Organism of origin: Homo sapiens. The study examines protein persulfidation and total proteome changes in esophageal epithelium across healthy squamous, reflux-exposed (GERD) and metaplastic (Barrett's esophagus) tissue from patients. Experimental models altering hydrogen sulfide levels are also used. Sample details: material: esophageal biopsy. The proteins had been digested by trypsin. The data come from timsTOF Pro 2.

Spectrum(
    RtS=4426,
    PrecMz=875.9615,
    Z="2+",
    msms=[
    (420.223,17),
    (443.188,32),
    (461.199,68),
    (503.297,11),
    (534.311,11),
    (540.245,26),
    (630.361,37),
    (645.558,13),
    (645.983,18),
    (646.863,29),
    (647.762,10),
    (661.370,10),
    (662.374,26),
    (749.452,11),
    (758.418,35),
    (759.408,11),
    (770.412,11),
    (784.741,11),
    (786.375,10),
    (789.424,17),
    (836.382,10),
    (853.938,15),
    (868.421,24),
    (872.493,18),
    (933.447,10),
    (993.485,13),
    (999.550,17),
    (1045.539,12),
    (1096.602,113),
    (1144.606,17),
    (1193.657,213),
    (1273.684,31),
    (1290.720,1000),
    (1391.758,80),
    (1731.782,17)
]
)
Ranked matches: {"[Gln->pyro-Glu]-QTFTPPPQLQQQQVK": "99%"}
Formula: C79H123N21O24
Calculated monoisotopic mass: 1749.9050 Da
Bonds covered: 7 of 14
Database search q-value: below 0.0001
What each peak is: 420.22 -> int. PPPQ | 443.19 -> b4-H2O | 461.20 -> b4 | 540.25 -> b5-H2O | 630.36 -> y5 | 758.42 -> y6 | 993.49 -> b9 | 999.55 -> y8 | 1096.60 -> y9 | 1193.66 -> y10 | 1273.68 -> y11-NH3 | 1290.72 -> y11 | 1391.76 -> y12